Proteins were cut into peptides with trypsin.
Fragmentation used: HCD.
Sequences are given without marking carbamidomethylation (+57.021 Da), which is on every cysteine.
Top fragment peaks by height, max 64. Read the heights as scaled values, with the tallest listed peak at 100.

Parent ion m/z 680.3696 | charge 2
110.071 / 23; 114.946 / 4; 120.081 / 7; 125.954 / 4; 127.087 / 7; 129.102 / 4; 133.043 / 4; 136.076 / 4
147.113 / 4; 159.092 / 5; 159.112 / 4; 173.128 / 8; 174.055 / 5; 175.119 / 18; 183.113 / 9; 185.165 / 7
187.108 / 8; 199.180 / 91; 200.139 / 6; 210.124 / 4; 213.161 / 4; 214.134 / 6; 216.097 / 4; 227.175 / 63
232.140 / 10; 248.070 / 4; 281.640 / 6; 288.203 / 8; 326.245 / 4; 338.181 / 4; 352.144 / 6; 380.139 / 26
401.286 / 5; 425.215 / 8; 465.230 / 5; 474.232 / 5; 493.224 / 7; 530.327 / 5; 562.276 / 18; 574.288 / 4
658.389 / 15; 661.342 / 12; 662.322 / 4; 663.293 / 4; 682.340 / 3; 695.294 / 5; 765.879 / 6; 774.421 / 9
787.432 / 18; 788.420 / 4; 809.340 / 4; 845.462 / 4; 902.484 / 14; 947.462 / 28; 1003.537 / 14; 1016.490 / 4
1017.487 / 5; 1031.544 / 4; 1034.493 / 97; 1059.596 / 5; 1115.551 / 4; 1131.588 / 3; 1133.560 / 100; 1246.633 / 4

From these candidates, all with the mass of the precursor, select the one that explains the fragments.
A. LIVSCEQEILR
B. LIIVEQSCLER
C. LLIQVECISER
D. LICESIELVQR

Option A. Matched b and y ions: 13 for A, 4 for B, 4 for C and 4 for D.

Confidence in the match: confident, 99%
Explained peaks: C(cam) immonium at 133.043, int(VS-CO) at 159.112, y1 at 175.119, int(IV-CO) at 185.165, int(VS) at 187.108, a2 at 199.180, int(IV) at 213.161, b2 at 227.175, int(SC) at 248.070, y2 at 288.203, b3 at 326.245, y3 at 401.286, y7-H2O++ at 465.230, y7++ at 474.232, y4 at 530.327, y5 at 658.389, y6 at 787.432, y7 at 947.462, y8-H2O at 1016.490, y8-H2O iso1 at 1017.487, y8 at 1034.493, y9-H2O at 1115.551, y9 at 1133.560, y10 at 1246.633